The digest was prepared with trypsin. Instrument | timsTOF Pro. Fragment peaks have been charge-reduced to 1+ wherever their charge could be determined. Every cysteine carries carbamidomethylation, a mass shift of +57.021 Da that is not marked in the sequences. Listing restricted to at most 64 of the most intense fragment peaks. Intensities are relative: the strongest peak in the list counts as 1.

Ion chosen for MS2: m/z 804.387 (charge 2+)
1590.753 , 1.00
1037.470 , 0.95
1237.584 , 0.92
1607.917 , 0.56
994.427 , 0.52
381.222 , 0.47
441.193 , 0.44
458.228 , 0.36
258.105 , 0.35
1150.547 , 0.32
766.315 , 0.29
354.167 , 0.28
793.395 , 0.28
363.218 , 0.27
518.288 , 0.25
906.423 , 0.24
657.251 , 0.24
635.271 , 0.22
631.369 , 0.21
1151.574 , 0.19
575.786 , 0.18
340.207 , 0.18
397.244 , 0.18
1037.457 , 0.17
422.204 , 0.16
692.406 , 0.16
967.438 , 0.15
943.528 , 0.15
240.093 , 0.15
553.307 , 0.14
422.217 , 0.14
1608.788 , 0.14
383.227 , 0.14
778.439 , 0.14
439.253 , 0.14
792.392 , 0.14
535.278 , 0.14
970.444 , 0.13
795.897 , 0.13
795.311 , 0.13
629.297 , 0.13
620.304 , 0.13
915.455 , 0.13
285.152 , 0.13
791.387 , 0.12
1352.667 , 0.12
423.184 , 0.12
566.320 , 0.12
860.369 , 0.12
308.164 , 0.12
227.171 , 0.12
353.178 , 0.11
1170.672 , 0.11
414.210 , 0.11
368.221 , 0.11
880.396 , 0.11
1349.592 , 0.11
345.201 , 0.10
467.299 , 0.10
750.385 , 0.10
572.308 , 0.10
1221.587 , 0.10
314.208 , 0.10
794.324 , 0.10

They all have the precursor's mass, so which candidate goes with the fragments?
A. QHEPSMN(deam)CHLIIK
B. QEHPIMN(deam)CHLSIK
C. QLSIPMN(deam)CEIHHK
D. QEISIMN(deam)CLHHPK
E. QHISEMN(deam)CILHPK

QEISIMN(deam)CLHHPK (D).

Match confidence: 0.99
Peak labels: b2 = 258.11, internal ISI = 314.21, b3-H2O = 353.18, b3-NH3 = 354.17, y3 = 381.22, b4-NH3 = 441.19, b4 = 458.23, y4 = 518.29, b5-H2O = 553.31, y9(2+) = 575.79, y5 = 631.37, y6 = 791.39, y7 = 906.42, y8 = 1037.47, y9 = 1150.55, y10 = 1237.58